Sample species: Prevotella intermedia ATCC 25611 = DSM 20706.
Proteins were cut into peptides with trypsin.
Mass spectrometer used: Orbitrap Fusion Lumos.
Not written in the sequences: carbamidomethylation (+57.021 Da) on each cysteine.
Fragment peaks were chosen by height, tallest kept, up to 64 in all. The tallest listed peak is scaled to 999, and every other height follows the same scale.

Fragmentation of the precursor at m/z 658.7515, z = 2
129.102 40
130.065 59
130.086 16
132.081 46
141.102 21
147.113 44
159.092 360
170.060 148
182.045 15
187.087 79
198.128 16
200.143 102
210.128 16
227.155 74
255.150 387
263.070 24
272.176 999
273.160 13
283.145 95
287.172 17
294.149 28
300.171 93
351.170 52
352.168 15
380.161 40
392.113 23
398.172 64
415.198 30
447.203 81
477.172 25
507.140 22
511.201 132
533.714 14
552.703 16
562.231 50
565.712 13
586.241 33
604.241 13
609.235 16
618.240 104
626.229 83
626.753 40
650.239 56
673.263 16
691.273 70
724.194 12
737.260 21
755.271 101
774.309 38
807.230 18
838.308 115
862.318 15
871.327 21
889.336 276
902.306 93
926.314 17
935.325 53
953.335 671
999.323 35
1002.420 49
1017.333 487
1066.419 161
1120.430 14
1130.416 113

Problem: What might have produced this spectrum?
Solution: {"WIDM[Oxidation]EDCGM[Oxidation]K": 0.99}

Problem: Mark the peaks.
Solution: a2 = 272.18, y8-CH4SO = 953.34, y8 = 1017.33, Imm-W = 159.09, y9-CH4SO = 1066.42, y4 = 511.20, y7-CH4SO = 838.31, y9 = 1130.42, y6 = 755.27, y7 = 902.31, b2 = 300.17, y5 = 626.23, y4-CH4SO = 447.20, b5 = 691.27, parent-NH3(2+) = 650.24, y3 = 351.17, b4 = 562.23, y1 = 147.11, y1-H2O = 129.10, parent-CH4SO(2+) = 626.75, y8-H2O = 999.32, b3 = 415.20, y2 = 294.15, DM[Oxidation] internal = 263.07, DM[Oxidation]E internal = 392.11, DM[Oxidation]ED internal = 507.14, y6-H2O = 737.26, y3-CH4SO = 287.17, b5-H2O = 673.26, y1-NH3 = 130.09, y9-CH4SO(2+) = 533.71, y9(2+) = 565.71